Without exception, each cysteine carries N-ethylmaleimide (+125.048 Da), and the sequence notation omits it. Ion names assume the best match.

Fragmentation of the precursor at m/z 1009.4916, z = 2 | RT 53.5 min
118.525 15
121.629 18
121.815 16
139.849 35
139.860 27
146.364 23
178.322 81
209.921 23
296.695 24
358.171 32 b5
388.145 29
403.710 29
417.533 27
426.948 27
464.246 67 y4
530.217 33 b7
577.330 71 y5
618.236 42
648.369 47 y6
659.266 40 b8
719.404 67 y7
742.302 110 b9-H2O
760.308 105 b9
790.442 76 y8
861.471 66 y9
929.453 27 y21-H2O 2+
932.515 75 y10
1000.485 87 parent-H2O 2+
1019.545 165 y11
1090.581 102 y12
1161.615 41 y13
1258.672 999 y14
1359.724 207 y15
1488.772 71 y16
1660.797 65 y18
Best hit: AASGAGDETPAASAAAAALTTSR - almost certain
Mods: none; Calculated monoisotopic mass: 2016.9712 Da; Precursor error: -1.3 ppm; Share of listed intensity explained: 86%; Backbone bonds with an ion: 14 of 22; Precursor neutral mass: 2016.969 Da; Stretches of unproven order: A1-A5, G6-D7, T20-R23

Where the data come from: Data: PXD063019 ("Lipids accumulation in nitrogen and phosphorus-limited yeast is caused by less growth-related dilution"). Organisms in this study: Yarrowia lipolytica and Rhodotorula toruloides. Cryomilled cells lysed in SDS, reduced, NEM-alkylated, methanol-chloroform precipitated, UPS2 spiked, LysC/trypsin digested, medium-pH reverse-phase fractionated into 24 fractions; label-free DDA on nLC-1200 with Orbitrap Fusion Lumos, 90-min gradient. The sample: strain: IFO0880; material: cells; method: label-free data-dependent acquisition, Orbitrap Fusion Lumos. Digestion was done with trypsin. Fragmentation = HCD.